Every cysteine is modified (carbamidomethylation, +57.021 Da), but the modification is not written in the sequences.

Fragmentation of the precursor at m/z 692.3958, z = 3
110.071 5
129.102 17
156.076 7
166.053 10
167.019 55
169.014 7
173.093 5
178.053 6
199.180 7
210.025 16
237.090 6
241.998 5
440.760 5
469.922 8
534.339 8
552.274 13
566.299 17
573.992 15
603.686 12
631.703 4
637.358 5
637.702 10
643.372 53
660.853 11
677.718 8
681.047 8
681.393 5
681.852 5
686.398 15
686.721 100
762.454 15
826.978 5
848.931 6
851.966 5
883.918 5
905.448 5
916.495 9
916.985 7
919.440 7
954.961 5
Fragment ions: {"a2": 199.180, "b9++": 534.339, "y4": 552.274, "y14+++": 573.992, "precursor-H2O+++": 686.398, "precursor-NH3+++": 686.721, "b13++": 762.454, "b14++": 826.978, "y14-NH3++": 851.966, "y15-NH3++": 916.495}
What it could be:
1. LLEKSRAIRQAKEERTF - uncertain

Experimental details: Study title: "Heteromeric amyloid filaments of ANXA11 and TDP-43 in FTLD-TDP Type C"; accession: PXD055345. The biological source of the sample is Homo sapiens. Conditions of this sample: material: prefrontal cortex, sarkosyl-insoluble filament extract; clinical group: FTLD-TDP type C; extract: sarkosyl-insoluble, chymotrypsin digest; fraction: 1. Protease used: chymotrypsin. These are HCD spectra acquired on Q Exactive Plus.